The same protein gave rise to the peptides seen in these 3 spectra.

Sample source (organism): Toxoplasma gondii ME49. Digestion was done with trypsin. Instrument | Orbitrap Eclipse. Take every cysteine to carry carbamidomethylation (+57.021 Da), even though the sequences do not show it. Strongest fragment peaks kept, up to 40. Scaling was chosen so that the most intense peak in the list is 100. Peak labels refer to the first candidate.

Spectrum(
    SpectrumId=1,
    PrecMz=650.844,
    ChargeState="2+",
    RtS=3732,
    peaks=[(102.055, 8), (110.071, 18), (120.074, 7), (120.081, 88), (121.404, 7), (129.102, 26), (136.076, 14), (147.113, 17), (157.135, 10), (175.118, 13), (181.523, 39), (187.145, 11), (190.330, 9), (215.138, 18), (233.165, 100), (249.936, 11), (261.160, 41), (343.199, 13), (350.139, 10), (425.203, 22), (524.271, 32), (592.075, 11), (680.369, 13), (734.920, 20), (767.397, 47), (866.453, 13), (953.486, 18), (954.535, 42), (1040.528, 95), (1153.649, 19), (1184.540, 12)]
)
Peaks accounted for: {"147.113": "y1+", "425.203": "y3+", "524.271": "y4+", "680.369": "y6+", "767.397": "y7+", "866.453": "y8+", "953.486": "y9+", "1040.528": "y10+", "261.160": "b2+", "129.102": "y1-H2O+", "233.165": "a2+", "343.199": "int. VSGV", "120.081": "immonium F", "136.076": "immonium Y"}
Suggested sequence: FLSSVSGVVYDK
ID confidence: firm

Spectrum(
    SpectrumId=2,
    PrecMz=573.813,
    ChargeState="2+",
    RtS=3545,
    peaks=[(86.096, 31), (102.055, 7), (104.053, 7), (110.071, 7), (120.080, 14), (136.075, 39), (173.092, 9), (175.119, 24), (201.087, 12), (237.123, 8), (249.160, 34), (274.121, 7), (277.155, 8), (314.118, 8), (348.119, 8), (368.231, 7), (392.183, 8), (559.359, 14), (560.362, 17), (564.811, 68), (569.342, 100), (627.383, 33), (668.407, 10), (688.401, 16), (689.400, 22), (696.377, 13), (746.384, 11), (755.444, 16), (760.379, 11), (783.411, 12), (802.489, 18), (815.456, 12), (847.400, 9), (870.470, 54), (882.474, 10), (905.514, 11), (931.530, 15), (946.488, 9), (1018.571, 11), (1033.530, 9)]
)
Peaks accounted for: {"175.119": "y1+", "569.342": "y5+", "668.407": "y6+", "755.444": "y7+", "870.470": "y8+", "1033.530": "y9+", "277.155": "b2+", "392.183": "b3+", "368.231": "y3-NH3+", "249.160": "a2+", "564.811": "prec-H2O++", "86.096": "immonium L/I", "136.075": "immonium Y"}
Suggested sequence: LYDSVPSPLR
ID confidence: firm

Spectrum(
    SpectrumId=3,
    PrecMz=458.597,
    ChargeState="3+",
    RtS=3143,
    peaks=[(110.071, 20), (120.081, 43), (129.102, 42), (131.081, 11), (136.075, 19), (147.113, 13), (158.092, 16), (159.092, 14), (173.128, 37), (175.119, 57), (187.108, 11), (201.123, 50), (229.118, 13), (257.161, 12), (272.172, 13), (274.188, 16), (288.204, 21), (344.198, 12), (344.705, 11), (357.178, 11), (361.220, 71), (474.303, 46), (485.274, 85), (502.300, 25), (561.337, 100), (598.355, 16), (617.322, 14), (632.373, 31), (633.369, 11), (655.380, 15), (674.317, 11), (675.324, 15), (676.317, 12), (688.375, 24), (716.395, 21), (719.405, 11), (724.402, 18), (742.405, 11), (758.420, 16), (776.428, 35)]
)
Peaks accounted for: {"175.119": "y1+", "274.188": "y2+", "361.220": "y3+", "474.303": "y4+", "561.337": "y5+", "632.373": "y6+", "719.405": "y7+", "776.428": "y8+", "485.274": "b5+", "598.355": "b6+", "655.380": "b7+", "742.405": "b8+", "158.092": "y1-NH3+", "257.161": "y2-NH3+", "344.198": "y3-NH3+", "758.420": "y8-H2O+", "724.402": "b8-H2O+", "173.128": "int. SL-CO", "187.108": "int. SV", "201.123": "int. SL", "357.178": "int. GEGL"}
Suggested sequence: KGEGLLGSASLSVR
ID confidence: firm

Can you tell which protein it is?
AP2 domain transcription factor AP2IX-7 (AP2IX7, S8GHU6).